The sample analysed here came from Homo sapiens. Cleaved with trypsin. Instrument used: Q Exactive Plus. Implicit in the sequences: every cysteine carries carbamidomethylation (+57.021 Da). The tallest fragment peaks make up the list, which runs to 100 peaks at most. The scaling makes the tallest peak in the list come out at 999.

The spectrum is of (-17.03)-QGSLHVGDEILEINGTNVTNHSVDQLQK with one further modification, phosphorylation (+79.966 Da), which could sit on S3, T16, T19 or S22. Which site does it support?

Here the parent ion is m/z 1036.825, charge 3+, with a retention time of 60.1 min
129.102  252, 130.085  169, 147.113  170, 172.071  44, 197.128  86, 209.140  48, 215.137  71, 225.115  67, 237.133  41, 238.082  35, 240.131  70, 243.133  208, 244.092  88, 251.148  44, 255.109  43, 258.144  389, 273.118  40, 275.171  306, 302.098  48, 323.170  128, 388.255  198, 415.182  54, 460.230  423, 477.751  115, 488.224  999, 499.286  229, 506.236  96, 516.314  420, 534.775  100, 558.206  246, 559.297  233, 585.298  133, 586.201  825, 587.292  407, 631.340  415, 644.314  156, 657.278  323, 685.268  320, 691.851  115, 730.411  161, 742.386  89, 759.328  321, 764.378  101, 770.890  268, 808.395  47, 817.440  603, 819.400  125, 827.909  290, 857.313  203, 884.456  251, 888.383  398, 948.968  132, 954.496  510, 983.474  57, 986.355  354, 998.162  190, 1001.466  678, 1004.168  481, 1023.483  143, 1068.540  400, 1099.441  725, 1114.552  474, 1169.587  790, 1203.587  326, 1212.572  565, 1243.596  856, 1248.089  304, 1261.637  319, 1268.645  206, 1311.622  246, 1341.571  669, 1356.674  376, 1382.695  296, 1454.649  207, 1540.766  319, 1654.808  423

The modified residue is S3: (-17.03)-QGS(+79.97)LHVGDEILEINGTNVTNHSVDQLQK. Localization to S3 is in line with b5 at 586.201, b10 at 1099.441 and b12 at 1341.571; localization to T16 is not. The site that agrees with b5 at 586.201, b10 at 1099.441 and y10 at 1169.587 is S3 and not T19. Modification at S3 explains b5 at 586.201, b10 at 1099.441 and y10 at 1169.587; modification at S22 does not.

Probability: 0.99
Ions assigned:
y1: 147.113
y2: 275.171
y3: 388.255
y4: 516.314
y5: 631.340
y6: 730.411
y7: 817.440
y8: 954.496
y8++: 477.751
y9: 1068.540
y9++: 534.775
y10: 1169.587
y10++: 585.298
y11: 1268.645
y12: 1382.695
y12++: 691.851
y13++: 742.386
y14: 1540.766
y14++: 770.890
y15: 1654.808
y15++: 827.909
y16++: 884.456
y17++: 948.968
b5: 586.201
b6: 685.268
b8: 857.313
b9: 986.355
b10: 1099.441
b12: 1341.571
b13: 1454.649
y1-H2O: 129.102
y1-NH3: 130.085
y2-NH3: 258.144
y4-NH3: 499.286
y15-NH3++: 819.400
y22-H2O++: 1203.587
b3-H3PO4: 238.082
b5-H3PO4: 488.224
b6-H3PO4: 587.292
b7-H3PO4: 644.314
b9-H3PO4: 888.383
b10-H3PO4: 1001.466
b11-H3PO4: 1114.552
b12-H3PO4: 1243.596
b13-H3PO4: 1356.674
b15-H3PO4++: 764.378
b24-H3PO4++: 1248.089
a5: 558.206
a6: 657.278
prec-H3PO4+++: 1004.168
internal NG: 172.071
internal HV-CO: 209.140
internal EI-CO: 215.137
internal HV: 237.133
internal EI: 243.133
internal DQ: 244.092
internal LH: 251.148
internal NGT-H2O: 255.109
internal NGT: 273.118
internal GDE: 302.098
internal GDEI: 415.182